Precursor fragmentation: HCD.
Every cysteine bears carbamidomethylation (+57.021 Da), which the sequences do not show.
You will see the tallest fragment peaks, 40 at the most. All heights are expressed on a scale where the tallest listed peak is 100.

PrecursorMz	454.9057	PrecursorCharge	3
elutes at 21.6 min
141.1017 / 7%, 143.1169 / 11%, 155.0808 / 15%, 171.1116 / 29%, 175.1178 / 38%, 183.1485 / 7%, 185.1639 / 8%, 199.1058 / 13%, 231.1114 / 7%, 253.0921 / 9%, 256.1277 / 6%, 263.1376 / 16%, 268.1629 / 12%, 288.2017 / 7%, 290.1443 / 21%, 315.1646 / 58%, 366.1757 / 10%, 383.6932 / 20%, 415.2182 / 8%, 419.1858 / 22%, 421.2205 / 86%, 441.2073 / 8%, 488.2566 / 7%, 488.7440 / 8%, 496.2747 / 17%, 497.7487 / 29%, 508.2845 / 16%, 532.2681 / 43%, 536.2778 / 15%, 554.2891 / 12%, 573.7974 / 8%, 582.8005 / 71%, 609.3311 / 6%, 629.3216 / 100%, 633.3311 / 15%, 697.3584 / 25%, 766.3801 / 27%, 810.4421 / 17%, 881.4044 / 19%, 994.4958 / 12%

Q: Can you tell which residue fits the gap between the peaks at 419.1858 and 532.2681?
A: The interval measures 113.0823 and matches leucine or isoleucine (L/I), residue mass 113.0841.

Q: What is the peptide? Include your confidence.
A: TPGILDHPLEDR
Chance of being right: 99%
Also possible: none

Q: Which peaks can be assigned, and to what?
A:
internal-PG	155.0808
a2+	171.1116
y1+	175.1178
b2+	199.1058
internal-DH	253.0921
b3+	256.1277
internal-PGI	268.1629
y2+	290.1443
y5++	315.1646
internal-LDH	366.1757
y6++	383.6932
y3+	419.1858
y11+++	421.2205
y7++	441.2073
y8-H2O++	488.7440
internal-PGILD	496.2747
y8++	497.7487
y4+	532.2681
y9++	554.2891
y10-H2O++	573.7974
y10++	582.8005
y5+	629.3216
internal-PGILDH	633.3311
y6+	766.3801
y7+	881.4044
y8+	994.4958